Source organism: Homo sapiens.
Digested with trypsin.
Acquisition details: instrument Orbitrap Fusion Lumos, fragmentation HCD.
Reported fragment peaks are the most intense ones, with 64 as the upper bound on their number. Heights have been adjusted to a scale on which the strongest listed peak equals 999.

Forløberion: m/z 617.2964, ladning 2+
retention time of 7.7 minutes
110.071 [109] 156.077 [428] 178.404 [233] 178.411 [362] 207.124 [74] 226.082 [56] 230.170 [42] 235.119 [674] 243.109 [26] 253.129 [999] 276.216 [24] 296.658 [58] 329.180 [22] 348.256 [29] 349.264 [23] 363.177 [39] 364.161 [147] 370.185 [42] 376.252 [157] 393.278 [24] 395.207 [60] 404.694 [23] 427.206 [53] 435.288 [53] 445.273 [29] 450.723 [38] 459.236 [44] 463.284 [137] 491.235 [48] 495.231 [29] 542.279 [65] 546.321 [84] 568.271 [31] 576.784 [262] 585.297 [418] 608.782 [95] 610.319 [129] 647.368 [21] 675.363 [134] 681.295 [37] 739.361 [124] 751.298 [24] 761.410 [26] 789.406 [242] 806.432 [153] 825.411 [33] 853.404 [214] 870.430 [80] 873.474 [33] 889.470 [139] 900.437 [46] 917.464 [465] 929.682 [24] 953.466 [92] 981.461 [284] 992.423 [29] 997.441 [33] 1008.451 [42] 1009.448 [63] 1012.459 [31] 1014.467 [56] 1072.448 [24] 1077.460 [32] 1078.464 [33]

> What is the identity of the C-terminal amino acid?
Residue: histidine (H).

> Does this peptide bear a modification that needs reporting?
Reportable modification: yes; a TMTpro tag on the N-terminus and oxidation on M3.

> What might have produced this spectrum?
1. (+304.21)-ASM(+15.99)ENQPH [high, 99%]

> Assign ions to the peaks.
  110.071 imm. H
  156.077 y1
  235.119 y2-H2O
  253.129 y2
  348.256 a1
  363.177 y3-H2O
  364.161 y3-NH3
  376.252 b1
  435.288 a2
  445.273 b2-H2O
  463.284 b2
  495.231 y4
  546.321 b3-CH4SO
  585.297 prec-CH4SO²⁺
  608.782 prec-NH3²⁺
  610.319 b3
  675.363 b4-CH4SO
  739.361 b4
  789.406 b5-CH4SO
  825.411 a5
  853.404 b5
  917.464 b6-CH4SO
  953.466 a6
  981.461 b6